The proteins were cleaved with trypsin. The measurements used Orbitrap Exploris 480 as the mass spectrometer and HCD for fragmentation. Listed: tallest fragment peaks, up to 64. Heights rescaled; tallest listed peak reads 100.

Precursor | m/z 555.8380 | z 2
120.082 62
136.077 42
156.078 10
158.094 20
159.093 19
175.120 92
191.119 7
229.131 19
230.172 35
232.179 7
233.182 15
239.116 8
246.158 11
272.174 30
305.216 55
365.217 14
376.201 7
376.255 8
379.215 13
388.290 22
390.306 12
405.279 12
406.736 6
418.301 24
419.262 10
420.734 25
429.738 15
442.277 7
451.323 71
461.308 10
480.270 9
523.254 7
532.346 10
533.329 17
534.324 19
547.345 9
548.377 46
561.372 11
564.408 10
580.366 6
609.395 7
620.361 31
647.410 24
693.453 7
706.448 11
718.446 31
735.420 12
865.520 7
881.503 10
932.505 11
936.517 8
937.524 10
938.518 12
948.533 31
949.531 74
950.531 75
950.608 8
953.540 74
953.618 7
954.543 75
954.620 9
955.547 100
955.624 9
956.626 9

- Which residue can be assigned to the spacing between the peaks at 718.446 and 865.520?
  Spacing 147.074 -> phenylalanine (F), residue mass 147.068.

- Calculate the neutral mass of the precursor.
  That works out to 1109.661 Da: (m/z − 1.00728) × 2.

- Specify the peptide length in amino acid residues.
  8 residues long.

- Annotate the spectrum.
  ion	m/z
y1 +R	175.120
y2 +A	246.158
y7	735.420
b1 +[TMTpro]-A	376.255
b3 +SA	534.324
b4 +L	647.410
b5 +A	718.446
b6 +F	865.520
y1-NH3	158.094
y2-NH3	229.131
y3-NH3	376.201
Imm-F	120.082
intact tag	305.216

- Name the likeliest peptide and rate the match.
  1. [TMTpro]-ASALAFAR (99%)

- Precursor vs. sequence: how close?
  The calculated m/z comes out at 555.8332, for an error of +8.7 ppm.

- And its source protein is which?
  Dehydrogenase/reductase SDR family member 6 (Bdh2, Q8JZV9), residues 21 to 28.